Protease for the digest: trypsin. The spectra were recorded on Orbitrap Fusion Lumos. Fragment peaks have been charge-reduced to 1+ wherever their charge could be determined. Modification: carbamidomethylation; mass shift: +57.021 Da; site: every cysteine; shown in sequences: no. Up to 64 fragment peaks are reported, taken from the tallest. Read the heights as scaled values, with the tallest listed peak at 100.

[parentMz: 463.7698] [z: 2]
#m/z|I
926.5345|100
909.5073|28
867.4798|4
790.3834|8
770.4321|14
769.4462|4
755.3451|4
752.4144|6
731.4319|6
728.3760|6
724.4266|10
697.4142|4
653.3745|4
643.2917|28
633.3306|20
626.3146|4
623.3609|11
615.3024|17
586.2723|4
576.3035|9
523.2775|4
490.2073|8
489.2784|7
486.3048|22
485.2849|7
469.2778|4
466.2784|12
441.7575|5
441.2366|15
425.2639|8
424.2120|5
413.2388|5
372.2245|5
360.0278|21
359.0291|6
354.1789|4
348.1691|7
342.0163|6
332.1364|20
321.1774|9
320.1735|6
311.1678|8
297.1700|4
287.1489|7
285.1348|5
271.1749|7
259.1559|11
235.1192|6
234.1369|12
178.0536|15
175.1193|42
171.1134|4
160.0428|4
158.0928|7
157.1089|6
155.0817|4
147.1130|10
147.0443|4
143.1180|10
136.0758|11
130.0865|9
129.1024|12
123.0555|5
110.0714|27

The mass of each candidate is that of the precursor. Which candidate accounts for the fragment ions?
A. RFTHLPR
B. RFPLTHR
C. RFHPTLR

C.

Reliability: 98%
Interpreted peaks:
imm H	110.0714
y1-H2O	157.1089
y1-NH3	158.0928
y1	175.1193
y2-NH3	271.1749
b2-NH3	287.1489
b5-H2O++	311.1678
b5++	320.1735
y3-NH3	372.2245
a3	413.2388
b3-NH3	424.2120
b3	441.2366
y4-NH3	469.2778
y4	486.3048
y5	623.3609
a6	724.4266
b6	752.4144
y6	770.4321
parent	926.5345